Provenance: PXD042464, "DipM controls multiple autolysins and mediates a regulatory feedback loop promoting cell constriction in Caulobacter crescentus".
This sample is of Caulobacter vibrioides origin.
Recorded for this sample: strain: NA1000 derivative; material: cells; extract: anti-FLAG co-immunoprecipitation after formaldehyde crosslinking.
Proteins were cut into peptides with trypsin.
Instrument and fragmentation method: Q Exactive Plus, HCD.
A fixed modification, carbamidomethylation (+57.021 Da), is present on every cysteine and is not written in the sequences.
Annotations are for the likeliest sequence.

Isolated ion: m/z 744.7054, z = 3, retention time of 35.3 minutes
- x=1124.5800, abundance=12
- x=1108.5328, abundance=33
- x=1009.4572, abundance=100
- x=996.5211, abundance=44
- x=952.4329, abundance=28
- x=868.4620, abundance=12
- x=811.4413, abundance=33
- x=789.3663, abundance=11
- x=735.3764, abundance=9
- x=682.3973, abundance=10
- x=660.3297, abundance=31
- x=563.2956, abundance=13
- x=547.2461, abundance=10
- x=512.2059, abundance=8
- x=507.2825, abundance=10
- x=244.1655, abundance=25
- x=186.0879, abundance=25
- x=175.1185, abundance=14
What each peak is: 175.1185 -> y1, 547.2461 -> y4, 660.3297 -> y5, 789.3663 -> y6, 952.4329 -> y7, 1009.4572 -> y8, 1108.5328 -> y9, 682.3973 -> b7, 811.4413 -> b8, 868.4620 -> b9, 996.5211 -> b10, 1124.5800 -> b11, 186.0879 -> int GQ
Peptide: AGLRGLNEGQQVGYELEQDR
Probability: 99%
Not ruled out: none
Elemental formula: C93H150N30O34
Error: +0.6 ppm
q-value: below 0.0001
Source protein: Cold shock protein (cspC, D9HP82)
Location: 144-163
Organism: Caulobacter vibrioides
Precursor neutral mass: 2231.094 Da
Residues the ladder does not order: A1-N7, E17-D19